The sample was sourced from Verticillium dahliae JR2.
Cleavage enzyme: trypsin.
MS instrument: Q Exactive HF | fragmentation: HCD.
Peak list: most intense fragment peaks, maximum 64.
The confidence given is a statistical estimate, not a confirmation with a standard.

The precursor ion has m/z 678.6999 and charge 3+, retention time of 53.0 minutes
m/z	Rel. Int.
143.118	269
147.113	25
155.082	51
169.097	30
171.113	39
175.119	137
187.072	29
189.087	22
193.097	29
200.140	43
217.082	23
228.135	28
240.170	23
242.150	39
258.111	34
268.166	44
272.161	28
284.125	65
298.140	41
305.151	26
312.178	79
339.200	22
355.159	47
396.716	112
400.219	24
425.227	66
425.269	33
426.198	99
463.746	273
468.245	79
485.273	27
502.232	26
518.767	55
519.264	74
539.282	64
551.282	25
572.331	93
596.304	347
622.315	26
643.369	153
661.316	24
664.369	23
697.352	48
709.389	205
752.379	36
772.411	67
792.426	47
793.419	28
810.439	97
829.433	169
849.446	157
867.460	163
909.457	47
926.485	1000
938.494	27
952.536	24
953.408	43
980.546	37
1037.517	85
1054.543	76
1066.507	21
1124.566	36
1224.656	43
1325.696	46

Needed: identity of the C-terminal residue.
Arginine, i.e. R.

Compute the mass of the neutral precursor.
Neutral mass: 2033.078 Da; formula: (m/z − 1.00728) × 3.

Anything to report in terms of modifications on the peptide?
Yes. Reportable: carbamidomethylation on the N-terminus.

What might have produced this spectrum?
[Carbamidomethyl]-IPAEQITGLQPGEAFIHR (strong)

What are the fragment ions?
143.118 → a1
155.082 → internal-PG
169.097 → internal-PA
171.113 → b1
175.119 → y1
187.072 → internal-GE
240.170 → a2
242.150 → internal-QI
258.111 → internal-EQ
268.166 → b2
272.161 → internal-ITG
284.125 → internal-PGE
298.140 → internal-PAE
312.178 → y2
339.200 → b3
355.159 → internal-PGEA
400.219 → internal-QITG
426.198 → internal-PAEQ
463.746 → y8²⁺
468.245 → b4
502.232 → internal-PGEAF
518.767 → y9-H2O²⁺
519.264 → y9-NH3²⁺
539.282 → internal-PAEQI
572.331 → y4
596.304 → b5
643.369 → y5
709.389 → b6
772.411 → y6
792.426 → b7-H2O
810.439 → b7
829.433 → y7
849.446 → b8-H2O
867.460 → b8
909.457 → y8-NH3
926.485 → y8
980.546 → b9
1037.517 → y9-NH3
1054.543 → y9
1224.656 → y11
1325.696 → y12

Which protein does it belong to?
Carbonic anhydrase (VDGE_03820, A0A444RUQ9), residues 153 to 170; number of other genes with the same peptide: 1.

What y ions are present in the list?
y1, y2, y4, y5, y6, y7, y8, y9, y11 and y12.

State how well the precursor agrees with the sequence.
Error +4.1 ppm vs. calculated m/z 678.6971.

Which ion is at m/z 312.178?
m/z 312.178 = y2; the last 2 residues (HR), charge 1+.